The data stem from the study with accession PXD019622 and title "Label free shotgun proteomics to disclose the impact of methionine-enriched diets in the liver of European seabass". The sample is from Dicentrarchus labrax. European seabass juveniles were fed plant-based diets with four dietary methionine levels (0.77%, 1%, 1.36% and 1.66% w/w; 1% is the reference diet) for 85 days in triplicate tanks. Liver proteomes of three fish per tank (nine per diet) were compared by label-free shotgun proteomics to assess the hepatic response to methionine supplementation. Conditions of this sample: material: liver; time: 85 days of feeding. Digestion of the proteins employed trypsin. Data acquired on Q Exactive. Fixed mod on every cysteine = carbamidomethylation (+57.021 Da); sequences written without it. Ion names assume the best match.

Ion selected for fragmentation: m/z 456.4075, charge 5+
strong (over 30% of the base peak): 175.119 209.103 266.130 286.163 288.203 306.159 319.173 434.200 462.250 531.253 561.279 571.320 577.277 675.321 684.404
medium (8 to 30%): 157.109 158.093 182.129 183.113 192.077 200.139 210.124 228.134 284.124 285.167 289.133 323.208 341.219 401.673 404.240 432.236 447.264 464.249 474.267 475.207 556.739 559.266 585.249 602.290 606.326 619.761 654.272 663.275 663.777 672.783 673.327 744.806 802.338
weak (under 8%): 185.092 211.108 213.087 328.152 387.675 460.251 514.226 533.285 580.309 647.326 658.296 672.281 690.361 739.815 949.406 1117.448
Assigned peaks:
175.119 y1
319.173 y3
434.200 y4
531.253 y5
266.130 y5²⁺
602.290 y6
673.327 y7
209.103 b2
802.338 b7
401.673 b7²⁺
949.406 b8
475.207 b8²⁺
556.739 b9²⁺
585.249 b10²⁺
672.281 b12²⁺
157.109 y1-H2O
158.093 y1-NH3
514.226 y5-NH3
328.152 b3-H2O
619.761 b11-H2O²⁺
663.275 b12-H2O²⁺
744.806 b13-H2O²⁺
284.124 int(APD)
663.777 b12-H2O²⁺ isotope
672.783 b12²⁺ isotope
Putative peptide: AHHDFGHFYGSSYVAAPDGSR
Est. probability: 99%
Not ruled out: n/a
Elemental formula: C102H136N30O31
Calculated monoisotopic mass: 2276.9988 Da
Error: +1.0 ppm
Explained intensity: 36%
Cleavages seen: 12 of 20
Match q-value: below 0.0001
From protein: Beta-ureidopropionase (upb1, A0A8C4EA78)
Organism: Dicentrarchus labrax
Measured neutral mass: 2277.001 Da
Likely interfering peptide: RQFENLDGVMR (3+), giving b2 285.167, y2 306.159, b3 432.236, y4 462.250, b4 561.279, y5 577.277, b5 675.321, y6 690.361